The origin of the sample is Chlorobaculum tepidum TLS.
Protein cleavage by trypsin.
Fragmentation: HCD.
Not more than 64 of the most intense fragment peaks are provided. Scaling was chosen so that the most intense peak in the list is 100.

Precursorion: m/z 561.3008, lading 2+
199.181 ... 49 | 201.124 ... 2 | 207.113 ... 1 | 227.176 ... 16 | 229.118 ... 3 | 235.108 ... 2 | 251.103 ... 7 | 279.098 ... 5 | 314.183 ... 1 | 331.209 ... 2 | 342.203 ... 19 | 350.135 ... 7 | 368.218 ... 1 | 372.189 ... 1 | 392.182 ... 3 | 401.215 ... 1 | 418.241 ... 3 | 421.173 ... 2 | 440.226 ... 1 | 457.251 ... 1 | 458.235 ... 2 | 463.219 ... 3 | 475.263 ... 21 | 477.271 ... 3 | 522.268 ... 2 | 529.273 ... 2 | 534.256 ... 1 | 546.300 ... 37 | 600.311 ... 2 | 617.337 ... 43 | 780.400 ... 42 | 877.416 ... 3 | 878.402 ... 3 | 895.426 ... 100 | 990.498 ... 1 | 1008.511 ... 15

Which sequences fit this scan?
1. LLDYAAGSGVR (confident)

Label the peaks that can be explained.
y3 at 331.209; y4 at 418.241; y5 at 475.263; y6 at 546.300; y7 at 617.337; y8 at 780.400; y9 at 895.426; y10 at 1008.511; b2 at 227.176; b3 at 342.203; y3-NH3 at 314.183; y4-NH3 at 401.215; y5-H2O at 457.251; y5-NH3 at 458.235; y6-NH3 at 529.273; y7-NH3 at 600.311; y9-H2O at 877.416; y9-NH3 at 878.402; y10-H2O at 990.498; a2 at 199.181; internal LD-CO at 201.124; internal YA-CO at 207.113; internal LD at 229.118; internal YA at 235.108; internal DY-CO at 251.103; internal DY at 279.098; internal DYA at 350.135; internal LDY at 392.182; internal DYAA at 421.173; internal LDYA at 463.219

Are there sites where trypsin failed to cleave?
Missed cleavages: none.